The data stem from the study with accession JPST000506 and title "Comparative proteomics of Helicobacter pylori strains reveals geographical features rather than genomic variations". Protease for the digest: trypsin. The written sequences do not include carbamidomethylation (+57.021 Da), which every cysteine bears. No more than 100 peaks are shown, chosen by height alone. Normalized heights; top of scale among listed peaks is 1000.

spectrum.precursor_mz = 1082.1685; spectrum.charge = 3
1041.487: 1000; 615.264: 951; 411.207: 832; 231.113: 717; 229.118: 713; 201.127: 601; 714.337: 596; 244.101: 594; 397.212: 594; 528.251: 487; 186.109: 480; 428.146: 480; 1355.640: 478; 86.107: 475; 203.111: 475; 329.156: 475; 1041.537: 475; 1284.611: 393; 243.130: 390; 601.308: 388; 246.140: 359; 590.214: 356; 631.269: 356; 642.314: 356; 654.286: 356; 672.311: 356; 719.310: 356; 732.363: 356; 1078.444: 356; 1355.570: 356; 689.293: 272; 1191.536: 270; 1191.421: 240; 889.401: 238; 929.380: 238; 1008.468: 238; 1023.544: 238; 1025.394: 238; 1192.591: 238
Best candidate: TEIQEAYENIDIEDLIANEPMVVSMSYK (probable)
Mods: none
Mass error: -11.3 ppm
Share of listed intensity explained: 18%
Protein match: DNA gyrase subunit A (gyrA, A0A7K1P1S5)
Species: Helicobacter pylori
Precursor neutral mass: 3243.484 Da
Assigned peaks:
y3 397.212
y4 528.251
y6 714.337
y11 1284.611
y12 1355.640
b6 672.311
b10 1191.536